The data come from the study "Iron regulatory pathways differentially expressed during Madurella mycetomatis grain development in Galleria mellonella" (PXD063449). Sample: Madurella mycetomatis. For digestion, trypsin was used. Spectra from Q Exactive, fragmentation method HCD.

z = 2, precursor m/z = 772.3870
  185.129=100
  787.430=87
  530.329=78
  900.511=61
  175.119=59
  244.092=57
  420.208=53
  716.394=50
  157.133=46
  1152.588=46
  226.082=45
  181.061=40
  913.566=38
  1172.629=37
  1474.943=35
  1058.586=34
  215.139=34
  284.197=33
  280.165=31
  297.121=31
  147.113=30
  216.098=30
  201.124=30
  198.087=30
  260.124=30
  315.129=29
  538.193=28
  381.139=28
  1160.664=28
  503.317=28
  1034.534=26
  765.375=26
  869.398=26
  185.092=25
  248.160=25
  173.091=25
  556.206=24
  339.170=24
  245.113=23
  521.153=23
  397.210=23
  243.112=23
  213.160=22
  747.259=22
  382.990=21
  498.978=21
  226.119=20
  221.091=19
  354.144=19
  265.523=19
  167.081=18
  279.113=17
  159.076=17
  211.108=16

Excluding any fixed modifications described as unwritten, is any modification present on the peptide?
Nope.

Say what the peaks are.
787.430: y(7), 530.329: y(4), 900.511: y(8), 175.119: y(1), 244.092: b(2), 716.394: y(6), 226.082: b(2)-H2O, 1172.629: y(11), 1058.586: y(10), 216.098: a(2), 354.144: b(3)-H2O

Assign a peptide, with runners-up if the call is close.
* QDQNSALAADLIER, probability 99%

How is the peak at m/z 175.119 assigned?
The signal at m/z 175.119 corresponds to y(1), namely the last residue (R), charge 1+.

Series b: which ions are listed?
b2.

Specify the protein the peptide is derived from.
Ribosome quality control complex subunit 1 (MMYC01_201984, A0A175WFD7), residues 305 to 318.

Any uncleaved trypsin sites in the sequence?
No missed sites.